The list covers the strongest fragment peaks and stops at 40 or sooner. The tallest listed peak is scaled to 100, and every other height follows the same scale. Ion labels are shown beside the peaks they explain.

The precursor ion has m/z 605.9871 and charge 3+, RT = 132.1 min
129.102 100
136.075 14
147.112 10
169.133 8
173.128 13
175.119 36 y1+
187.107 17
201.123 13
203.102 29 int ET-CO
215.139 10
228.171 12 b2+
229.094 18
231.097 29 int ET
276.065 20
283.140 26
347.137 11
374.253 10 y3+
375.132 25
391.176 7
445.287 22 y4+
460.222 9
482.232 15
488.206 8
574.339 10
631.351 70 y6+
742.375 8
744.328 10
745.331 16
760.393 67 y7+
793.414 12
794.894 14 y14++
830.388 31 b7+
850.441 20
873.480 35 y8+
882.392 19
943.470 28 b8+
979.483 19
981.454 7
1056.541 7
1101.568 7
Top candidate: VKETQEDILEGEAAKR
Certainty: confident
Calculated mass: 1814.9374 Da
Matched intensity: 46%
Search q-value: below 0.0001
Organism: Callithrix jacchus
Observed mass: 1814.939 Da

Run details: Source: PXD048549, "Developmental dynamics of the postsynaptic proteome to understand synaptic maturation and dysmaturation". Species listed for the study: Callithrix jacchus and Mus musculus. Postsynaptic density purified by differential and sucrose gradient centrifugation; reduction, carboxymethylation, desalting, trypsin digestion; nano-LC C18 250 min gradient on Q Exactive HF-X, positive mode, top-10 data-dependent acquisition, label-free quantification. Sample details: health: normal; time: adult; extract: postsynaptic density fraction. The enzyme used for digestion was trypsin. Acquired on Q Exactive HF-X with HCD.